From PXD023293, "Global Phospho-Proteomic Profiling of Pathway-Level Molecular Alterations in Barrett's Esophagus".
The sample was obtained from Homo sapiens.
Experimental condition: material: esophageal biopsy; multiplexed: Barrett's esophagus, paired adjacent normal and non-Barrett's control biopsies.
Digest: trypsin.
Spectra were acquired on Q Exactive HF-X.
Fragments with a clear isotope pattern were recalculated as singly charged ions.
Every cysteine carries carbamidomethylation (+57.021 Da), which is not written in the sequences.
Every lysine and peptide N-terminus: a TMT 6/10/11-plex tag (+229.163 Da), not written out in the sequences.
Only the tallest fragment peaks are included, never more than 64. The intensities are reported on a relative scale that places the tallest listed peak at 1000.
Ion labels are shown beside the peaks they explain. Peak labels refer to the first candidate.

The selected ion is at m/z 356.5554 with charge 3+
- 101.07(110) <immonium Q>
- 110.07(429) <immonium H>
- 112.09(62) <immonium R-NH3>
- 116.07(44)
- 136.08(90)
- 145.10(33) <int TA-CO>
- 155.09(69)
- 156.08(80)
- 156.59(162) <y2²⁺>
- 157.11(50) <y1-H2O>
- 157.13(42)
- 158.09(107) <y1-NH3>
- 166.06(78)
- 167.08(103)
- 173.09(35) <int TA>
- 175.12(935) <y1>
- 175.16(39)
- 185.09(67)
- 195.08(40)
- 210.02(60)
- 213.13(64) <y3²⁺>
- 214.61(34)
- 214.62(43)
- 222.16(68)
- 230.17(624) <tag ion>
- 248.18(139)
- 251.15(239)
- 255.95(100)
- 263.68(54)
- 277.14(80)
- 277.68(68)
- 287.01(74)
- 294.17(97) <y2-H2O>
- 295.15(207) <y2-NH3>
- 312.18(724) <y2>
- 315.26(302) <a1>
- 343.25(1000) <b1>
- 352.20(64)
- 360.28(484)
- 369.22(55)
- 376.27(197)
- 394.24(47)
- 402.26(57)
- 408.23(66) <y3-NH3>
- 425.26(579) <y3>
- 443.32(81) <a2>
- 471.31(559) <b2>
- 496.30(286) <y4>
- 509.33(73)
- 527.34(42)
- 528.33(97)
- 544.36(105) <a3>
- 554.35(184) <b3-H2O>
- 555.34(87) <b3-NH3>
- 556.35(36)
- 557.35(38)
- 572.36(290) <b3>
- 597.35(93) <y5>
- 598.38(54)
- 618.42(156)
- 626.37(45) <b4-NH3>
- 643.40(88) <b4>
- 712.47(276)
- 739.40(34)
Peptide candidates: {"LQTAIHR": "confident, 99%"}
Modified residues: only the fixed ones | Chemical formula: C44[13C]4H83N14[15N]O12 | Intensity explained: 69% | Bonds covered: 6 of 6 | Taxon: Homo sapiens